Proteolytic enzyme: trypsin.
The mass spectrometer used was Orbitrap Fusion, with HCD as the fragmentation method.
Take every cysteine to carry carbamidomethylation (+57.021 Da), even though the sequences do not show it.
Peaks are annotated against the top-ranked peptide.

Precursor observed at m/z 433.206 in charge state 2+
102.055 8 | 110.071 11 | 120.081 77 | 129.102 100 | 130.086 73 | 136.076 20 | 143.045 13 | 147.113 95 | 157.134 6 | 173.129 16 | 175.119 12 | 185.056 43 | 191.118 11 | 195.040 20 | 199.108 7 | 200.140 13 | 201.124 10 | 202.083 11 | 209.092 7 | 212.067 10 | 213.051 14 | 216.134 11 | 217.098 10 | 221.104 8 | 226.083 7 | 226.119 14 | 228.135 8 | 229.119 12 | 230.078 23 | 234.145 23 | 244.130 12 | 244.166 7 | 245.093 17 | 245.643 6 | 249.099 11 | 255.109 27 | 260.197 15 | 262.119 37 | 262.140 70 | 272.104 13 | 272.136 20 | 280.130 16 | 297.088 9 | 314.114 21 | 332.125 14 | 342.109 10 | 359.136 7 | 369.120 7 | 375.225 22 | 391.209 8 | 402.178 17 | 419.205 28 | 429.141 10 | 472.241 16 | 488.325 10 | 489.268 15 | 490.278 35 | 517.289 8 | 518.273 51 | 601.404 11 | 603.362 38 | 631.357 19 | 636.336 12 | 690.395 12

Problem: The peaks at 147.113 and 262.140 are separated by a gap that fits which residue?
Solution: Subtraction gives 115.027, which matches the residue mass of aspartate (D) (115.027).

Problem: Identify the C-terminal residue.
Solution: Lysine (K)

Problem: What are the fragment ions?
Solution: {"immonium F": 120.081, "y1-H2O": 129.102, "y1-NH3": 130.086, "y1": 147.113, "a2": 202.083, "b2-H2O": 212.067, "b2-NH3": 213.051, "b2": 230.078, "y2-H2O": 244.130, "y2": 262.140, "b3-H2O": 359.136, "y3": 375.225, "y4-NH3": 472.241, "y4": 489.268, "y5": 636.336}

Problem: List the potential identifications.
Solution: DNFNIDK
P(correct): 0.99

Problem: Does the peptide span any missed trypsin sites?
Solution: None present.